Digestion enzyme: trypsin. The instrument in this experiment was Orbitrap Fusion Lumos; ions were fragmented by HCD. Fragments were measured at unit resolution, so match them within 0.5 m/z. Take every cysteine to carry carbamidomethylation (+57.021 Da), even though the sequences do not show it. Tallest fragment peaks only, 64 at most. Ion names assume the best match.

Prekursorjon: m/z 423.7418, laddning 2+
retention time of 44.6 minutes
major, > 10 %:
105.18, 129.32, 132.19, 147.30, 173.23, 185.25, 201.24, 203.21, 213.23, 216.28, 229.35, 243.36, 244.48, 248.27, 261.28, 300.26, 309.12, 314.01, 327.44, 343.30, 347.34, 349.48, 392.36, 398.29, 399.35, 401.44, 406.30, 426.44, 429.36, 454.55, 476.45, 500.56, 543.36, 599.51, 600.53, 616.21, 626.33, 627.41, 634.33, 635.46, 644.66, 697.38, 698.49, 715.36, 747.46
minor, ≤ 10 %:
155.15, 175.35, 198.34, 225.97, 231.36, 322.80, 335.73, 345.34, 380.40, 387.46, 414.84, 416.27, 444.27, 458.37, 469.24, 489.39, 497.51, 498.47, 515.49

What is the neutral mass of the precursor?
The neutral mass is 845.469 Da, from (m/z − 1.00728) × 2.

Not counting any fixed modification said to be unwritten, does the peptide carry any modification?
No.

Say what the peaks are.
mz,ion
147.30,y1
248.27,y2
347.34,y3
543.36,y5
644.66,y6
203.21,b2
401.44,b4
500.56,b5
599.51,b6
129.32,y1-H2O
231.36,y2-NH3
185.25,b2-H2O
175.35,a2
414.84,prec-H2O^2+
600.53,b6 isotope

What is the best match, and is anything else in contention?
MATPVVTK
Match probability: 0.99

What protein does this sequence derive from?
Katanin p80 WD40 repeat-containing subunit B1 (KATNB1, Q9BVA0, Homo sapiens), residues 1 to 8; it is shared, with other genes numbering 1.

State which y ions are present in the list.
y1, y2, y3, y5 and y6.

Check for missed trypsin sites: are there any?
None were missed.